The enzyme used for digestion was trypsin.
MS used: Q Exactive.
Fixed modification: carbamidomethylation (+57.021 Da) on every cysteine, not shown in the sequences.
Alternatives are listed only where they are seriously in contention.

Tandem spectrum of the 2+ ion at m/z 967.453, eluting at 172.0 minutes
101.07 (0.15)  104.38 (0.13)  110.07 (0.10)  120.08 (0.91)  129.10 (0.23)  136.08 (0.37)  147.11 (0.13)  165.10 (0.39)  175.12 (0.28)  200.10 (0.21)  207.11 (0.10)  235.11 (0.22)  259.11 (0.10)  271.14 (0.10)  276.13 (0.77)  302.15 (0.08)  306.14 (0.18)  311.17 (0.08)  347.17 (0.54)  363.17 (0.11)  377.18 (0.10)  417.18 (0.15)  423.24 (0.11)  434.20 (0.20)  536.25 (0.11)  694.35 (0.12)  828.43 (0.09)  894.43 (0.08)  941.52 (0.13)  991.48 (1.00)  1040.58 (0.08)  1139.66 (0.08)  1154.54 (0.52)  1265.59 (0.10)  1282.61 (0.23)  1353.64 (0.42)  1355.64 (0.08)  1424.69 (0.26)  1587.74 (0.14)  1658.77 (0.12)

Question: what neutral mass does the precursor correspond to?
That works out to 1932.891 Da: (m/z − 1.00728) × 2.

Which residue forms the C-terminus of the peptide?
Arginine, written R.

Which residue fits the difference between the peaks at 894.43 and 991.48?
The residue mass of proline (P) is 97.05, which matches the gap of 97.05.

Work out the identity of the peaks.
175.12 is y1 +R, 423.24 is y3 +FT, 694.35 is y6 +AAE, 894.43 is y8 +AE, 991.48 is y9 +P, 1154.54 is y10 +Y, 1282.61 is y11 +Q, 1353.64 is y12 +A, 1424.69 is y13 +A, 1587.74 is y14 +Y, 276.13 is b2 +FQ, 347.17 is b3 +A, 1265.59 is y11-17, 259.11 is b2-17, 200.10 is int(QA), 207.11 is int(AY-28), 235.11 is int(AY), 271.14 is int(AAQ), 306.14 is int(AYA), 363.17 is int(QAY), 377.18 is int(AYAA), 101.07 is imm. Q, 120.08 is imm. F, 136.08 is imm. Y

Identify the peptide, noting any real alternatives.
  FQAYAAQYPAEAAEFTR: 99%

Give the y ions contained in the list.
y1, y3, y6, y8, y9, y10, y11, y12, y13 and y14.

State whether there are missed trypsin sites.
No, none.